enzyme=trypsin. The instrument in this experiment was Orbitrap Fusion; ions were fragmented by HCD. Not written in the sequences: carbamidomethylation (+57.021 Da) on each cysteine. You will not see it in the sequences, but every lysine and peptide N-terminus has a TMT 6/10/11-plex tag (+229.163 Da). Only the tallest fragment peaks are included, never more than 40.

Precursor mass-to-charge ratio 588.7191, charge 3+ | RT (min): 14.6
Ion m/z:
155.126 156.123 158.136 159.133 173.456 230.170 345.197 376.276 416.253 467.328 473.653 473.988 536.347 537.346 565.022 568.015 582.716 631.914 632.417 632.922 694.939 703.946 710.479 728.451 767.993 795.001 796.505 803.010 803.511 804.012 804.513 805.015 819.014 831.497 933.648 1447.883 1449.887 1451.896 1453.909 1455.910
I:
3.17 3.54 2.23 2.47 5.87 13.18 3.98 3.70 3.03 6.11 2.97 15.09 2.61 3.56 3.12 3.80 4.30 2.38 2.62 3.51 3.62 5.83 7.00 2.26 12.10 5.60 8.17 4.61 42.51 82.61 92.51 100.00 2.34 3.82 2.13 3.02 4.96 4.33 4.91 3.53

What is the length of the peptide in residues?
7 residues in total.

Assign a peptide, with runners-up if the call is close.
1) DKESLKK (prob. 85%)

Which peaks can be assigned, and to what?
* 230.170 = intact tag
* 345.197 = b1
* 376.276 = y1
* 416.253 = b3^2
* 467.328 = y4^2
* 473.988 = y6^3
* 582.716 = precursor-H2O^3
* 694.939 = b6^2
* 710.479 = y6^2
* 831.497 = b3
* 933.648 = y4